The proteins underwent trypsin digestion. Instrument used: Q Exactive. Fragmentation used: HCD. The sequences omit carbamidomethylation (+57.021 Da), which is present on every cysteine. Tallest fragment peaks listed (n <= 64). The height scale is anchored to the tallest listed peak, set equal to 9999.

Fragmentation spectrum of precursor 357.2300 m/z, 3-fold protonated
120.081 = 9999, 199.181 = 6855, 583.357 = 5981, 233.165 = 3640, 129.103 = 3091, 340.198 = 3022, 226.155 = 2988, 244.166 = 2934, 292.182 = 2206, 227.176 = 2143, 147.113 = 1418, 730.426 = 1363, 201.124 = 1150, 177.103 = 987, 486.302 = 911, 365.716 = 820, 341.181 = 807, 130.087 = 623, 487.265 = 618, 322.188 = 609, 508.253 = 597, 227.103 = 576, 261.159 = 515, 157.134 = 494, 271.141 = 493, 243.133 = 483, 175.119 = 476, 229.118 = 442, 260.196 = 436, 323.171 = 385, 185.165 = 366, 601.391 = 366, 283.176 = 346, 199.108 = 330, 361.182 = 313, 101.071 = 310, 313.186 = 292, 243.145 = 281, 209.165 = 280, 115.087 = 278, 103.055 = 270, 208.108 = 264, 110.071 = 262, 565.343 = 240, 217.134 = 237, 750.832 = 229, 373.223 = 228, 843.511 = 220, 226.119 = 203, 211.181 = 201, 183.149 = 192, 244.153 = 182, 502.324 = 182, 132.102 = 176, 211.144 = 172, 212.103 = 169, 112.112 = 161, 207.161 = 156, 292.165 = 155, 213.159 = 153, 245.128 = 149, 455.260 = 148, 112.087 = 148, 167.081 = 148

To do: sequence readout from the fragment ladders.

At charge 3+, a precursor m/z of 357.2300 gives a neutral mass of 1068.668 Da.

y ladder, starting at 19.018 for water plus a proton, read from the C-terminus:
y1 147.113: +128.095 = K
y2 244.166: +97.053 = P
y4 486.302: +242.136 = possibly E + L/I, or K + N (order not shown)
y5 583.357: +97.055 = P
y6 730.426: +147.069 = F
y7 843.511: +113.085 = L/I
Remainder from the last y ion to MH+: 226.16 = tentatively L/I + L/I

These singly charged ions give only part of the sequence: [226.16]LFP[242.136]PK. I and L are not distinguished.

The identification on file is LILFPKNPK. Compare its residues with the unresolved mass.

226.16 Da is LI, whose residues add up to 226.168.
242.136 Da is KN, whose residues add up to 242.138.
Total: 1068.670 Da calculated, 1068.668 Da from the precursor.

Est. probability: 0.99
Ions assigned:
| m/z | ion |
|---|---|
| 147.113 | y1 |
| 244.166 | y2 |
| 486.302 | y4 |
| 583.357 | y5 |
| 292.182 | y5^2+ |
| 730.426 | y6 |
| 365.716 | y6^2+ |
| 843.511 | y7 |
| 227.176 | b2 |
| 129.103 | y1-H2O |
| 130.087 | y1-NH3 |
| 226.155 | y2-H2O |
| 340.198 | y3-H2O |
| 341.181 | y3-NH3 |
| 209.165 | b2-H2O |
| 199.181 | a2 |
| 212.103 | int NP |
| 217.134 | int FP-CO |
| 233.165 | int LF-CO |
| 243.145 | int KN |
| 245.128 | int FP |
| 261.159 | int LF |
| 373.223 | int FPK |
| 487.265 | int FPKN |
| 120.081 | imm F |